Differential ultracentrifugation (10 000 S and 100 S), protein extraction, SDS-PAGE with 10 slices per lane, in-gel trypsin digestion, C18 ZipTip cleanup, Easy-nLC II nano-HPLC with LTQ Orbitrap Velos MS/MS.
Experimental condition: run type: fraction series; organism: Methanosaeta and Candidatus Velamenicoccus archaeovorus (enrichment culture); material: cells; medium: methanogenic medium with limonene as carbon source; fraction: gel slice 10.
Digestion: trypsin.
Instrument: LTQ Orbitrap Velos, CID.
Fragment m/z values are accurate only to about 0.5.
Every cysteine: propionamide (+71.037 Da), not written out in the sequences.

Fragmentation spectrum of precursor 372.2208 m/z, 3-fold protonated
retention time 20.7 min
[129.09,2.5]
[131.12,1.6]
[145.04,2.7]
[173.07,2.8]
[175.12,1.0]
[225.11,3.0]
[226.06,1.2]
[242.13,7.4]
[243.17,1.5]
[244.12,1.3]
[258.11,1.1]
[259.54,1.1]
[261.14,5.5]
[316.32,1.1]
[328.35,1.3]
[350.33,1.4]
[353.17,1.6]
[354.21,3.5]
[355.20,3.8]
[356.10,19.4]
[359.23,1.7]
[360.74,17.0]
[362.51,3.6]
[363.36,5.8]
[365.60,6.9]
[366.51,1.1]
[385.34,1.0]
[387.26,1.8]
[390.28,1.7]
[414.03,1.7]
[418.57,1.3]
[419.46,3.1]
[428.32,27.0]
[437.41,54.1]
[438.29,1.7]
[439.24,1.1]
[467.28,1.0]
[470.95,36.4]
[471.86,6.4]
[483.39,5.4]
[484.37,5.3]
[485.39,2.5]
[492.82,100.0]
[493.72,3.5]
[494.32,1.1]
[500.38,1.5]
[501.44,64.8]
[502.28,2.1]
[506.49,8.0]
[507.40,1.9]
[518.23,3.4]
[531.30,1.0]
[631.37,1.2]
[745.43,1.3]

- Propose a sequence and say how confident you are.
  LQELIKENK
Probability: 0.99

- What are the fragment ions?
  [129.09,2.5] [y1-18]
[131.12,1.6] [unknown]
[145.04,2.7] [unknown]
[173.07,2.8] [unknown]
[175.12,1.0] [unknown]
[225.11,3.0] [b2-17]
[226.06,1.2] [unknown]
[242.13,7.4] [b2]
[243.17,1.5] [unknown]
[244.12,1.3] [unknown]
[258.11,1.1] [unknown]
[259.54,1.1] [unknown]
[261.14,5.5] [y2]
[316.32,1.1] [unknown]
[328.35,1.3] [unknown]
[350.33,1.4] [unknown]
[353.17,1.6] [unknown]
[354.21,3.5] [unknown]
[355.20,3.8] [unknown]
[356.10,19.4] [unknown]
[359.23,1.7] [unknown]
[360.74,17.0] [unknown]
[362.51,3.6] [unknown]
[363.36,5.8] [b6^2]
[365.60,6.9] [unknown]
[366.51,1.1] [unknown]
[385.34,1.0] [unknown]
[387.26,1.8] [unknown]
[390.28,1.7] [unknown]
[414.03,1.7] [unknown]
[418.57,1.3] [unknown]
[419.46,3.1] [unknown]
[428.32,27.0] [unknown]
[437.41,54.1] [y7^2]
[438.29,1.7] [unknown]
[439.24,1.1] [unknown]
[467.28,1.0] [unknown]
[470.95,36.4] [unknown]
[471.86,6.4] [unknown]
[483.39,5.4] [unknown]
[484.37,5.3] [unknown]
[485.39,2.5] [unknown]
[492.82,100.0] [unknown]
[493.72,3.5] [unknown]
[494.32,1.1] [unknown]
[500.38,1.5] [unknown]
[501.44,64.8] [y8^2]
[502.28,2.1] [unknown]
[506.49,8.0] [unknown]
[507.40,1.9] [unknown]
[518.23,3.4] [y4]
[531.30,1.0] [unknown]
[631.37,1.2] [unknown]
[745.43,1.3] [unknown]

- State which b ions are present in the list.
  b2 and b6.

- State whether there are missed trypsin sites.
  The chain stayed uncut after K6, which makes 1.

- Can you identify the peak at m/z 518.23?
  At m/z 518.23 the ion is y4, which denotes the last 4 residues (KENK), charge 1+.